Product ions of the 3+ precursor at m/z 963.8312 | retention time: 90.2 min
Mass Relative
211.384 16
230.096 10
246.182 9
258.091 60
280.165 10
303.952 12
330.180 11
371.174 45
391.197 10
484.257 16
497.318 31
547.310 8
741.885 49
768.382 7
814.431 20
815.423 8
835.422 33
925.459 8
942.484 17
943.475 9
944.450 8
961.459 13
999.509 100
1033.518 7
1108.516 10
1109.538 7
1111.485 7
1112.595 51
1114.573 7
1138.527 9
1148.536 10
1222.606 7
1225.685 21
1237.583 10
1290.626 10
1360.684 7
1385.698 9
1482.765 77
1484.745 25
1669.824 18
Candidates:
#1 GLYGINEDVFLSVPC[Carbamidomethyl]ILGQN[Ammonia-loss]GISDVVK | doubtful
Fragment ions: 246.18 [y(2)], 547.31 [y(5)], 814.43 [y(8)], 942.48 [y(9)], 999.51 [y(10)], 1112.60 [y(11)], 1225.69 [y(12)], 1385.70 [y(13)], 1482.77 [y(14)], 741.89 [y(14)(2+)], 391.20 [b(4)], 961.46 [b(9)], 925.46 [y(9)-NH3], 1290.63 [b(12)-H2O], 230.10 [internal PC[Carbamidomethyl]-CO], 258.09 [internal PC[Carbamidomethyl]], 371.17 [internal PC[Carbamidomethyl]I], 484.26 [internal PC[Carbamidomethyl]IL]

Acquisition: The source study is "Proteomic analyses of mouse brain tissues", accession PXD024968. The analysed material came from Mus musculus. Cleavage enzyme: trypsin. Acquisition: HCD on Q Exactive HF.